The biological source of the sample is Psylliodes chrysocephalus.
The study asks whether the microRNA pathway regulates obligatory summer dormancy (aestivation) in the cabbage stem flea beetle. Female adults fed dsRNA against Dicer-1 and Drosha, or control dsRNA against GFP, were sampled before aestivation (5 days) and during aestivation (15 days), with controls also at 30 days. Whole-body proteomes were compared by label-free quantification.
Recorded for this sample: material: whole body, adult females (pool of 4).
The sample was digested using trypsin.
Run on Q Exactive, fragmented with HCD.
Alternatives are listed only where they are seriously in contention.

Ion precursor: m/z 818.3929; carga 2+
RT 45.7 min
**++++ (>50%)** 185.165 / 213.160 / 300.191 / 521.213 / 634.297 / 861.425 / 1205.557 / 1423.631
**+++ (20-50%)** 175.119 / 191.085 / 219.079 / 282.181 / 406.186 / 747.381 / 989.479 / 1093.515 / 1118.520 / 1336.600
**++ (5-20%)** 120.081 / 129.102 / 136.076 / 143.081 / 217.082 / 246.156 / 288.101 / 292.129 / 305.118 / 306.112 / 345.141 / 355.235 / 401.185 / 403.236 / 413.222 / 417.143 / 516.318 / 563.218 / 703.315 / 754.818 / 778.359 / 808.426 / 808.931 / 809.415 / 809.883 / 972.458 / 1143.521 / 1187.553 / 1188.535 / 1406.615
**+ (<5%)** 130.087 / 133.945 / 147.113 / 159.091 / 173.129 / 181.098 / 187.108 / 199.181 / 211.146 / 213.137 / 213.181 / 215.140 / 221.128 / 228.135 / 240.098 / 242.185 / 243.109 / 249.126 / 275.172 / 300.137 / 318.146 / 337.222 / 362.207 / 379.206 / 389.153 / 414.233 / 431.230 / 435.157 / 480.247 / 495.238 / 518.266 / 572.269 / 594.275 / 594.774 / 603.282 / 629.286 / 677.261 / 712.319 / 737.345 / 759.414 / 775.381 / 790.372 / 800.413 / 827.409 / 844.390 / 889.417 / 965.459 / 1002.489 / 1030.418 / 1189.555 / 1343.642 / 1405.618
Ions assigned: 175.119: y1, 246.156: y2, 406.186: y3, 521.213: y4, 634.297: y5, 747.381: y6, 861.425: y7, 989.479: y8, 1118.520: y9, 1205.557: y10, 603.282: y10 2+, 1336.600: y11, 1423.631: y12, 712.319: y12 2+, 213.160: b2, 300.191: b3, 431.230: b4, 518.266: b5, 1002.489: b9, 844.390: y7-NH3, 972.458: y8-NH3, 1187.553: y10-H2O, 1188.535: y10-NH3, 594.275: y10-H2O 2+, 594.774: y10-NH3 2+, 1405.618: y12-H2O, 1406.615: y12-NH3, 703.315: y12-H2O 2+, 282.181: b3-H2O, 413.222: b4-H2O, 185.165: a2, 403.236: a4, 809.883: p-NH3 2+, 187.108: int(VS), 191.085: int(SM-CO), 217.082: int(SE), 219.079: int(SM), 228.135: int(NL), 243.109: int(QN), 288.101: int(SMS-H2O), 300.137: int(VSM-H2O), 306.112: int(SMS), 318.146: int(VSM), 345.141: int(SEQ), 435.157: int(SMSE)
Peptide: LVSMSEQNLLDC(cam)AR
Confidence: secure
Could also be: -
PTMs: carbamidomethylation on C12; Mass error: -2.7 ppm; Matched intensity: 79%; Backbone bonds with an ion: 12 of 13; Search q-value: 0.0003; Taxon: Psylliodes chrysocephalus